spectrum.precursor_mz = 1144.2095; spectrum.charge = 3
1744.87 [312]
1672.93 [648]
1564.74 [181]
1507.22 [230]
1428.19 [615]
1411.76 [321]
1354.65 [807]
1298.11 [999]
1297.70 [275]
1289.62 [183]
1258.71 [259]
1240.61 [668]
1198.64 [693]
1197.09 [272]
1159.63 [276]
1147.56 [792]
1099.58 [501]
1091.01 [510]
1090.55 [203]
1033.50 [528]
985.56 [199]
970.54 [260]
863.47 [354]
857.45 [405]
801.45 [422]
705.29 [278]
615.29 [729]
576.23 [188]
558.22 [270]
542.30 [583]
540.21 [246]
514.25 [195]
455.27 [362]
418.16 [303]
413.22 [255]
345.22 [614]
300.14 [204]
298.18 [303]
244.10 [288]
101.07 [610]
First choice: SSQDGTFLDSVIDNGYAFTDRYDVGFNTPTK (0.90)
Mods: none | Molecular formula: C151H220N38O54 | Theoretical neutral mass: 3429.5637 Da | Share of listed intensity explained: 57% | Protein match: dextransucrase (KIJ07_01180, A0ABS7V231) | Residues: 941-971 | Organism: Leuconostoc gelidum
Marked peaks: immonium Q (101.07), internal QD (244.10), y3 (345.22), b4 (418.16), y5-H2O (542.30), b6-H2O (558.22), b6 (576.23), b7-H2O (705.29), y8 (863.47), y18(2+) (1033.50), y19(2+) (1091.01), y20(2+) (1147.56), y21(2+) (1197.09), y22(2+) (1240.61), y23-NH3(2+) (1289.62), y23(2+) (1298.11), y24(2+) (1354.65), y25(2+) (1428.19), y27(2+) (1507.22), y28(2+) (1564.74)
Likely co-fragmented peptide: VMSLLSDMNVVELSEVSPNPK (2+), giving y4 (455.27), y8 (857.45), y9 (970.54), y10 (1099.58), y11 (1198.64), y13 (1411.76), y16 (1744.87)

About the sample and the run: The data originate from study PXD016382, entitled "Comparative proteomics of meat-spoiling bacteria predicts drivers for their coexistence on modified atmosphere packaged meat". enzyme=trypsin. Setup: Q Exactive HF-X, HCD.